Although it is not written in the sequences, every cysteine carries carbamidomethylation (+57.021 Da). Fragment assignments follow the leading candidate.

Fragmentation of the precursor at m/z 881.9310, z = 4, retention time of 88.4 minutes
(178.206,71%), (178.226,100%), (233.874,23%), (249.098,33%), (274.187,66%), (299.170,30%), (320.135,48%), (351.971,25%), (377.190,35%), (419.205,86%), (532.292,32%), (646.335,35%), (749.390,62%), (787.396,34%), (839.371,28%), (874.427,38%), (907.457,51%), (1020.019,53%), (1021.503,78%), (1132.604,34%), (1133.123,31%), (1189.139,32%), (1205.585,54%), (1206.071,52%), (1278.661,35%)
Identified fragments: 274.187 y2 +VR | 749.390 y6 | 907.457 y8 +GT | 1021.503 y9 +N | 1278.661 y12 +GSL | 249.098 b2 +(pyro)-QH | 320.135 b3 +A | 419.205 b4 +V | 532.292 b5 +I | 646.335 b6 +N | 839.371 b15(2+)
Top hit: (pyro)-QHAVINYDASTDEHLVK(gg)DLGSLNGTFVNDVR
Probability correct: 90%
Lower-ranked matches: none close
Theoretical neutral mass: 3523.6968 Da | Mass error: -0.5 ppm | Bond coverage: 11 of 30 | From protein: Centrosomal protein of 170 kDa (CEP170, Q5SW79) | Protein positions: 42-72

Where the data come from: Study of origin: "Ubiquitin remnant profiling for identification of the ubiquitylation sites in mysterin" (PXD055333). In terms of species, the sample is from Homo sapiens. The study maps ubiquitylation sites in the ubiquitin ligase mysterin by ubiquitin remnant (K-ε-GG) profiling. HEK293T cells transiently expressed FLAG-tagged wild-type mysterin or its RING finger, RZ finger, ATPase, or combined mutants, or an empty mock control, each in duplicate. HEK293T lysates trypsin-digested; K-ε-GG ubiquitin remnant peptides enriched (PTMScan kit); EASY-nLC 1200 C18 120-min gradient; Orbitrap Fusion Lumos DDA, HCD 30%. Sample details: strain: HEK293T; material: cells; genotype: mysterin wild type overexpression; extract: K-ε-GG ubiquitin remnant peptide enrichment. Protease: trypsin. Precursors were fragmented using HCD; instrument: Orbitrap Fusion Lumos.